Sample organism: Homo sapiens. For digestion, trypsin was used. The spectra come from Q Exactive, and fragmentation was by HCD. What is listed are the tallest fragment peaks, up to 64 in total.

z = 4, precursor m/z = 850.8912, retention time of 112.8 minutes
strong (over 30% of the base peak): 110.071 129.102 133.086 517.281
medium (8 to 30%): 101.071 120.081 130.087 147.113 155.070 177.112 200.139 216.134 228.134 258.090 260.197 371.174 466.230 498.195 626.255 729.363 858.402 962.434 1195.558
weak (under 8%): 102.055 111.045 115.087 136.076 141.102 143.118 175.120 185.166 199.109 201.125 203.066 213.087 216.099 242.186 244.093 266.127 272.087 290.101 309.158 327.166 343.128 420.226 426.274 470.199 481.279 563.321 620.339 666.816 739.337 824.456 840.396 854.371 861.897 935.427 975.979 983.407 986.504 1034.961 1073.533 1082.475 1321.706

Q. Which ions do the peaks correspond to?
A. y1 +K at 147.113, y2 +L at 260.197, y3 +C[Carbamidomethyl] at 420.226, y4 +P at 517.281, y6 +PD at 729.363, y7 +E at 858.402, y8 +K at 986.504, y9 +S at 1073.533, y17++ at 1034.961, b2 +SD at 203.066, b3 +S at 290.101, b5 +AH at 498.195, b6 +Q at 626.255, b7 +I at 739.337, b8 +D at 854.371, b9 +E at 983.407, b10 +V at 1082.475, b11 +L at 1195.558, b12++ +H at 666.816, b15++ +FNE at 861.897, b16++ +F at 935.427, y1-H2O at 129.102, y1-NH3 at 130.087, y2-H2O at 242.186, y7-H2O at 840.396, b3-H2O at 272.087, b4-H2O at 343.128, a5 at 470.199, internal-PD at 213.087, internal-SQ at 216.099, internal-SK at 216.134, internal-NE at 244.093, internal-PC[Carbamidomethyl] at 258.090, internal-HQ at 266.127, internal-PC[Carbamidomethyl]L at 371.174, immonium Q at 101.071, immonium E at 102.055, immonium H at 110.071, immonium F at 120.081

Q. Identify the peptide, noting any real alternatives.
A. SDSAHQIDEVLHFNEFSQNESKEPDPC[Carbamidomethyl]LK
Match confidence: 99%